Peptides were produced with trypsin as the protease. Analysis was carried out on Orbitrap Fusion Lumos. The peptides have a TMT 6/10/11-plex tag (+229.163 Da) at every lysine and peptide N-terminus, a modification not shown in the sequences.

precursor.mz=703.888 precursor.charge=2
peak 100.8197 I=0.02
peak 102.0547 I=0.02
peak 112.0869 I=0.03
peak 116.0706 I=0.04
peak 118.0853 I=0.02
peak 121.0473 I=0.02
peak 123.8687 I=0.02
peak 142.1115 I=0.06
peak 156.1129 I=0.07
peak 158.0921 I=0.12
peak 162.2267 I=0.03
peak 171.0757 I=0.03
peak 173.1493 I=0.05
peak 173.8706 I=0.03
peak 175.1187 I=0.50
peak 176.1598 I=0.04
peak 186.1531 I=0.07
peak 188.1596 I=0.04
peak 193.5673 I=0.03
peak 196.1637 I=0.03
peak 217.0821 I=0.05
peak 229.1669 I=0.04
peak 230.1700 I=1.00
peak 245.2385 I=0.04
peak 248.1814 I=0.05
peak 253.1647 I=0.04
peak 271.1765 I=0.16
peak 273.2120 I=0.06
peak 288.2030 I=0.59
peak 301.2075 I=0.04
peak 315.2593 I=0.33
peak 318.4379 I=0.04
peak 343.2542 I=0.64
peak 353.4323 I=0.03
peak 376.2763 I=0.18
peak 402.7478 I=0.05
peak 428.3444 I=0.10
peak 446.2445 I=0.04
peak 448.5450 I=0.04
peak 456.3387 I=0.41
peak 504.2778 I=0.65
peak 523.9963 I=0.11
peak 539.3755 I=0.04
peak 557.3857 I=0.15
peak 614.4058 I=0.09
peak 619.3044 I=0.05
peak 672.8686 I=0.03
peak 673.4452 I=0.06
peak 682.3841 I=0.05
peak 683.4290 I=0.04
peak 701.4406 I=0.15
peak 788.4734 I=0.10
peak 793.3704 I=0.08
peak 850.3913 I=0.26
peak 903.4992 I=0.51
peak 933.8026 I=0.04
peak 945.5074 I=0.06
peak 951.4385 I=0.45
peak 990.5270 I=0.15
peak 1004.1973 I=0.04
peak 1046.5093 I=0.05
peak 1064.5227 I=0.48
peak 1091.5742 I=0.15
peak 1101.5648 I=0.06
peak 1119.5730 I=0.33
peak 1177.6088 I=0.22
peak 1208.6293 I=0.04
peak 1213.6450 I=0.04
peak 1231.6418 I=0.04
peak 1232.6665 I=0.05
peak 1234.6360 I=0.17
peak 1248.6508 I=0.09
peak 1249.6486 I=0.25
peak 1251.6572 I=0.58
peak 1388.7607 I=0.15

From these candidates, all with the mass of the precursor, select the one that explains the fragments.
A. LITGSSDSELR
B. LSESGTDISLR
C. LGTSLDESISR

LITGSSDSELR, labeled A. Matched b and y ions per candidate: 18 for A, 6 for B and 6 for C.

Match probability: 0.99
Annotated peaks: 230.1700 (tag ion); 504.2778 (y4); 343.2542 (b1); 288.2030 (y2); 903.4992 (b7); 175.1187 (y1); 1064.5227 (y10); 951.4385 (y9); 456.3387 (b2); 315.2593 (a1); 1119.5730 (b9); 850.3913 (y8); 271.1765 (y2-NH3); 990.5270 (b8); 1091.5742 (a9); 701.4406 (b5); 557.3857 (b3); 158.0921 (y1-NH3); 788.4734 (b6); 428.3444 (a2); 614.4058 (b4); 793.3704 (y7); 1101.5648 (b9-H2O); 673.4452 (a5); 1046.5093 (y10-H2O); 1232.6665 (b10); 217.0821 (int(SE)); 619.3044 (y5); 683.4290 (b5-H2O); 539.3755 (b3-H2O); 112.0869 (Imm-R-NH3); 102.0547 (Imm-E)